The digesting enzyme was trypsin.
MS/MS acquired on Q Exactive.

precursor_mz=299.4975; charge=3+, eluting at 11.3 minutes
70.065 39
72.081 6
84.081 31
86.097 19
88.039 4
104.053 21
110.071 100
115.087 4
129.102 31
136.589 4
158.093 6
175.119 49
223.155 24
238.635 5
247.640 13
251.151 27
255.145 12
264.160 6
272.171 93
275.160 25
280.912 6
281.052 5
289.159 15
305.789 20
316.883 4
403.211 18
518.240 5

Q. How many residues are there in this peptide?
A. 7 amino acid residues.

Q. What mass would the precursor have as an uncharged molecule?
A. By the relation M = (m/z − 1.00728) × 3, M is 895.471 Da.

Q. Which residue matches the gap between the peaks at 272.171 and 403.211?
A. The gap comes to 131.040. The residue that fits is methionine (M), residue mass 131.040.

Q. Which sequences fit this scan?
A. HLKDMPR (confidence 99%)

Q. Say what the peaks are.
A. 70.065 = Imm-P, 84.081 = Imm-K-NH3, 86.097 = Imm-L/I, 88.039 = Imm-D, 104.053 = Imm-M, 110.071 = Imm-H, 136.589 = y_2(2+), 158.093 = y_1-NH3, 175.119 = y_1, 223.155 = a_2, 238.635 = b_4-H2O(2+), 247.640 = b_4(2+), 251.151 = b_2, 255.145 = y_2-NH3, 272.171 = y_2, 403.211 = y_3, 518.240 = y_4

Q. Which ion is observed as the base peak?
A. Ion Imm-H is the peak at m/z 110.071: the immonium ion of histidine.

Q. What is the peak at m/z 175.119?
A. The peak at m/z 175.119 belongs to y_1, i.e. the last residue (R), charge 1+.

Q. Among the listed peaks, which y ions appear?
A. y1, y2, y3 and y4.

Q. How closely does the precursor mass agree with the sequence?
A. The calculated value is m/z 299.4972, and the resulting error is +1.0 ppm.